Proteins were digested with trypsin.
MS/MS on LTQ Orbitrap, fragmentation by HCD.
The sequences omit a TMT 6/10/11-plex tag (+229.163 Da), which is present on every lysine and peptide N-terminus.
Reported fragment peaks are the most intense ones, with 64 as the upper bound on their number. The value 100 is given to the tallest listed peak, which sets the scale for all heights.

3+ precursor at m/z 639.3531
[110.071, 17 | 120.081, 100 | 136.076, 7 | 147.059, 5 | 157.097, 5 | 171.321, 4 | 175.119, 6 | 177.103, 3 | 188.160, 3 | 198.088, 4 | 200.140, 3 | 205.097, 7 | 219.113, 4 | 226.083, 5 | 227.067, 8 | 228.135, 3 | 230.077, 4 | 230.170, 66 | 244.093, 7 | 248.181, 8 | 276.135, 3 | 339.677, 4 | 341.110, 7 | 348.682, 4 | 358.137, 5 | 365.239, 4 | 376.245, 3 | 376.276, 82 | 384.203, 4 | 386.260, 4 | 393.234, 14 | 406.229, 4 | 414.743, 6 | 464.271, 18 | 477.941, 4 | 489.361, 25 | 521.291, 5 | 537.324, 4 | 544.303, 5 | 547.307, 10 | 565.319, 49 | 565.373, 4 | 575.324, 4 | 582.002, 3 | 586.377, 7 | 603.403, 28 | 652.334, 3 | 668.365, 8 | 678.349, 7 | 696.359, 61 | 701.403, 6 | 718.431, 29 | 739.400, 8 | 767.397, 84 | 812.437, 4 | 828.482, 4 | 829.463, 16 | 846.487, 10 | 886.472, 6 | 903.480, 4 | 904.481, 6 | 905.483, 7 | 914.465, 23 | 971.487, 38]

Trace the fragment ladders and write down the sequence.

Precursor neutral mass is 1915.037 Da (m/z 639.3531, charge state 3+).

y ladder as read from the C-terminus, with water plus a proton (19.018) as the base:
y1 376.276: +357.258 = K(+229.16)
y2 489.361: +113.085 = L/I
y3 603.403: +114.042 = N
y4 718.431: +115.028 = D
y5 846.487: +128.056 = Q
Last y -> MH+ (whole peptide): 1069.56 = a gap of unknown composition

The b series is read from the N-terminus and starts from a proton (1.007):
b1 393.234: +392.227 = Y with the terminal +229.16
b2 464.271: +71.037 = A
b3 565.319: +101.048 = T
b4 696.359: +131.040 = M
b5 767.397: +71.038 = A
b6 914.465: +147.068 = F
b7 971.487: +57.022 = G

b 971.487 plus y 846.487 differs from the neutral mass plus two protons by 99.08 = V

With a calculated mass of 1915.028 Da, YATMAFGVQDNLK is the matched peptide. Note that the steps do not separate L from I.

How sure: 99%
Peaks accounted for: 376.276 y1; 489.361 y2; 603.403 y3; 718.431 y4; 846.487 y5; 575.324 y8++; 393.234 b1; 464.271 b2; 565.319 b3; 696.359 b4; 767.397 b5; 914.465 b6; 971.487 b7; 586.377 y3-NH3; 701.403 y4-NH3; 828.482 y5-H2O; 829.463 y5-NH3; 414.743 y5-H2O++; 547.307 b3-H2O; 678.349 b4-H2O; 365.239 a1; 537.324 a3; 668.365 a4; 739.400 a5; 886.472 a6; 157.097 internal GV; 177.103 internal FG-CO; 200.140 internal VQ-CO; 205.097 internal FG; 219.113 internal AF; 228.135 internal VQ; 230.077 internal DN; 244.093 internal QD; 276.135 internal AFG; 358.137 internal QDN; 120.081 F immonium; 136.076 Y immonium; 230.170 cleaved tag